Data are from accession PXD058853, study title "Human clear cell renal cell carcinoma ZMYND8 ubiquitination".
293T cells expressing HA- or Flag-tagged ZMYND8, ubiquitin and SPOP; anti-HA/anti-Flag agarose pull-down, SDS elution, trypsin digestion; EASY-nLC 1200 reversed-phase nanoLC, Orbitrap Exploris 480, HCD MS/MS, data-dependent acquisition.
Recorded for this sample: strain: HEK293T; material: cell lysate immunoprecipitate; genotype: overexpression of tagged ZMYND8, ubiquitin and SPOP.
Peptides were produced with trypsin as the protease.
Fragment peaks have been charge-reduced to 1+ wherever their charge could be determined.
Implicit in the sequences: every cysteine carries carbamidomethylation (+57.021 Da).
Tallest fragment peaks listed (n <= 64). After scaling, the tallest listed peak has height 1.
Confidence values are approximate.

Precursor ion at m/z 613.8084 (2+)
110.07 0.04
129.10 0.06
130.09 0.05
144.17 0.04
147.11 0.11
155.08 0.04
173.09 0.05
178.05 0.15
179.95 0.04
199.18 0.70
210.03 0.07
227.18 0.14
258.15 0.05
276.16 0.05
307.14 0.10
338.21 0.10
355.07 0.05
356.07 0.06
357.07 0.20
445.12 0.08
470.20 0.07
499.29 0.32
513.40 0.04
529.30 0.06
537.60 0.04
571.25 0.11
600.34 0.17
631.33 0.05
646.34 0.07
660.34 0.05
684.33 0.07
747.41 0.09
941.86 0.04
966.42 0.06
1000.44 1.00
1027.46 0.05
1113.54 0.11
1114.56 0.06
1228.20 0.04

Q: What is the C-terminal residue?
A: Lysine, symbol K.

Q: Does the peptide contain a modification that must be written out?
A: No, none.

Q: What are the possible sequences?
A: IISDNLTYCK, 99%

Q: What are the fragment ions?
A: 147.11 y1 | 307.14 y2 | 470.20 y3 | 571.25 y4 | 684.33 y5 | 1000.44 y8 | 1113.54 y9 | 227.18 b2 | 129.10 y1-H2O | 130.09 y1-NH3 | 199.18 a2

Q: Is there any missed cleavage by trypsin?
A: Missed cleavages: none.